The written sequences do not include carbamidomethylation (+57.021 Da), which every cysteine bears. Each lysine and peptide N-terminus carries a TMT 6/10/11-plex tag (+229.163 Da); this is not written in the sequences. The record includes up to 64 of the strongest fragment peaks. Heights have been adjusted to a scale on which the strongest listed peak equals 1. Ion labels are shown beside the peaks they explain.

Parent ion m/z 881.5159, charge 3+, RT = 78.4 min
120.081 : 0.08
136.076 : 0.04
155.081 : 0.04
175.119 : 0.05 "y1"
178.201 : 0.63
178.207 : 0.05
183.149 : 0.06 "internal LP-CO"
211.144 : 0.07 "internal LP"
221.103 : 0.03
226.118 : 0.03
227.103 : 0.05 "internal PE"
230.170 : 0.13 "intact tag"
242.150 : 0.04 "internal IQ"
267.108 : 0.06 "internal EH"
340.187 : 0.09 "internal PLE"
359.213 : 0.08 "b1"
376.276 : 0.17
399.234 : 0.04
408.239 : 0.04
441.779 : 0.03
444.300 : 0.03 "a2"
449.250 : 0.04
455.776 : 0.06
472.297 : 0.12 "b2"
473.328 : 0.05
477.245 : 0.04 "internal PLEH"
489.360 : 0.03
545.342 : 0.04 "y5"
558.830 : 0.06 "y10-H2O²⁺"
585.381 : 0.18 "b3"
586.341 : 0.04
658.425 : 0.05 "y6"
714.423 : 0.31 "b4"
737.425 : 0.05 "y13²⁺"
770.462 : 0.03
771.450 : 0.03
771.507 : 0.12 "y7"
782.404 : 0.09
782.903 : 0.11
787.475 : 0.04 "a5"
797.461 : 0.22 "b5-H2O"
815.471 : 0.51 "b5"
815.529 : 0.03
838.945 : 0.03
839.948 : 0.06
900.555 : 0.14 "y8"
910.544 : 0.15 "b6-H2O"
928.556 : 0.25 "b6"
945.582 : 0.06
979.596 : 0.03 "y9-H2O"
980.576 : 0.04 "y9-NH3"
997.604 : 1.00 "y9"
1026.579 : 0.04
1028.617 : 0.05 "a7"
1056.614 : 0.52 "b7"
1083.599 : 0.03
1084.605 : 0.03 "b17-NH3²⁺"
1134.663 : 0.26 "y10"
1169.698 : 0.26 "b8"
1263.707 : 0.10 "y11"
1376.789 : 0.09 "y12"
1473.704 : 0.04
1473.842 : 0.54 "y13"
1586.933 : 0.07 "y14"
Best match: EILETIQLPLEHPELLSLGLR (near certain)
Molecular formula: C118[13C]4H205N28[15N]O35; Theoretical neutral mass: 2641.5257 Da; Matched intensity: 75%; Backbone bonds with an ion: 17 of 20; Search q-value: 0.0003; Organism: Mus musculus; Residues whose order the peaks leave open: S17-L20

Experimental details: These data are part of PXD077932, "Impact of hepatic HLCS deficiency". Sample species: Mus musculus. Sample conditions: run type: fraction series; material: liver; genotype: Hlcs floxed; time: 24 h fasted; tmt mix: eGFP-injected control and iCre-injected Hlcs liver knockout; fraction: 9. The proteins underwent trypsin digestion. Spectra were acquired by HCD fragmentation; the instrument was Orbitrap Fusion Lumos.